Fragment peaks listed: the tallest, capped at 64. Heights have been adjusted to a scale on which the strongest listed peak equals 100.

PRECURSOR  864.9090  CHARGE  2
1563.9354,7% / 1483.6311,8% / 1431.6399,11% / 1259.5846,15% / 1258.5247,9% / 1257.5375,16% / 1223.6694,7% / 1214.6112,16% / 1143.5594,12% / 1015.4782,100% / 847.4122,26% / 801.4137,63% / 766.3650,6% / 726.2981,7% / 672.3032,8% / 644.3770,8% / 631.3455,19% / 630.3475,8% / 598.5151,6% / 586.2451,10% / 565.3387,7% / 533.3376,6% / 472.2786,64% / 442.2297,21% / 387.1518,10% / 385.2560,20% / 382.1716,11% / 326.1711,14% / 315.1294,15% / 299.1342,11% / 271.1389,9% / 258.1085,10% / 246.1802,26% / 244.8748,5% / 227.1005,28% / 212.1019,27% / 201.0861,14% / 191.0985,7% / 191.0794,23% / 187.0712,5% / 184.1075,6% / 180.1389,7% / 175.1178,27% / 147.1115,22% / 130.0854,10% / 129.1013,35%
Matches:
1) AEGEQAKPEEGMPEVK (secure)
Elemental formula: C72H117N19O28S
Calculated mass: 1727.8036 Da
Mass error: -0.1 ppm
Share of listed intensity explained: 48%
Backbone bonds with an ion: 9 of 15
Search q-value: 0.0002
Taxon: Streptomyces rimosus
Measured neutral mass: 1727.803 Da
Fragment assignments: y1-H2O 129.1013, y1-NH3 130.0854, y1 147.1115, b2 201.0861, y2 246.1802, b3 258.1085, GEQ internal 315.1294, PEV internal 326.1711, b4 387.1518, y4 472.2786, b6 586.2451, y9 1015.4782, y10 1143.5594, y11 1214.6112, b12 1257.5375, b14 1483.6311

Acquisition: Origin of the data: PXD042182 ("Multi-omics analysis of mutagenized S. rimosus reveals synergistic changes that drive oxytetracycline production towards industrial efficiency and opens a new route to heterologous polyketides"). Material from Streptomyces rimosus subsp. rimosus was analysed. enzyme=trypsin. The instrument in this experiment was Q Exactive HF. Fragment m/z values are singly charged equivalents where a charge could be assigned, and as recorded otherwise.